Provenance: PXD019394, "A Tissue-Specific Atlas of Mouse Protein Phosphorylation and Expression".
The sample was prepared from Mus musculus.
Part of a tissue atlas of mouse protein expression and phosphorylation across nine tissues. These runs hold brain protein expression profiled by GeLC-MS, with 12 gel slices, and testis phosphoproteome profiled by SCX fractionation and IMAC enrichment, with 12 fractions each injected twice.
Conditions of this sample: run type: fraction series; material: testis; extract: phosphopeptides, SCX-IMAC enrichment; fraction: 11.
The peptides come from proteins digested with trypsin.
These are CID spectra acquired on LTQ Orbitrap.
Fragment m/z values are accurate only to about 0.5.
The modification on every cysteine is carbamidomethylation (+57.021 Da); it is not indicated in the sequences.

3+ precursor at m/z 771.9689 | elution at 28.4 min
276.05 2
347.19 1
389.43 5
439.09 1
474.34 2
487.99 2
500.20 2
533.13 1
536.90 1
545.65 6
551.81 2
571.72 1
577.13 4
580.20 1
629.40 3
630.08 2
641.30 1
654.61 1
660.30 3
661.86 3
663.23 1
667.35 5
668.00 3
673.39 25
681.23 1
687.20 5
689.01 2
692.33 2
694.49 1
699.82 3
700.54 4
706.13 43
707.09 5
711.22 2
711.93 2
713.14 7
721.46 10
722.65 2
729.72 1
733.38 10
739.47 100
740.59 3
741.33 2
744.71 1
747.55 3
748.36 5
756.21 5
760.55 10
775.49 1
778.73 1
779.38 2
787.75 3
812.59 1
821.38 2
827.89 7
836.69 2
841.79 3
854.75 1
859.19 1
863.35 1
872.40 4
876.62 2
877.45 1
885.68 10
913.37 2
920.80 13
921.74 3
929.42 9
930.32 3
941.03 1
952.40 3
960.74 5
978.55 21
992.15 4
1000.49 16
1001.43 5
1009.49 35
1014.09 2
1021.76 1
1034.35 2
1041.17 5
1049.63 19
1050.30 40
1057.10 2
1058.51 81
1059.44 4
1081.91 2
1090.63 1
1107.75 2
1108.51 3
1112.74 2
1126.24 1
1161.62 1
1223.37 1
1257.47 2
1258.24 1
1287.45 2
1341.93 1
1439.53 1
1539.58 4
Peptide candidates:
- VVCDADDS(ph)DS(ph)DVVSDKSGKR: 0.95
Modified residues: phosphorylation on S8 and phosphorylation on S10 | Chemical formula: C84H142N26O44P2S | Calculated monoisotopic mass: 2312.8869 Da | Precursor error: -0.9 ppm | Intensity explained: 62% | Bond coverage: 7 of 19 | Protein: Protein IWS1 homolog (Iws1, Q8C1D8) | Position in protein: 359-378 | Species: Mus musculus | Observed mass: 2312.885 Da | Order not shown by the fragments: A5-D6, S8-D9, S10-V13, S14-R20
Assignments: y(7)++ 389.43 | y(11)++ 629.40 | y(13) 1539.58 | y(14)++ 827.89 | y(16)++ 920.80 | y(17)++ 978.55 | y(18)++ 1058.51 | y(18)+++ 706.13 | b(4) 474.34 | b(6) 660.30 | y(6)-NH3 673.39 | y(13)-H3PO4++ 721.46 | y(18)-H3PO4++ 1009.49 | y(18)-H2O++ 1049.63 | b(13)-H3PO4 1439.53 | y(19)-H2O+++ or y(19)-NH3+++ 733.38 | b(13)-H2O++ or y(7)-NH3 760.55 | y(15)++ or b(16)-H3PO4++ 885.68 | precursor-H3PO4+++ 739.47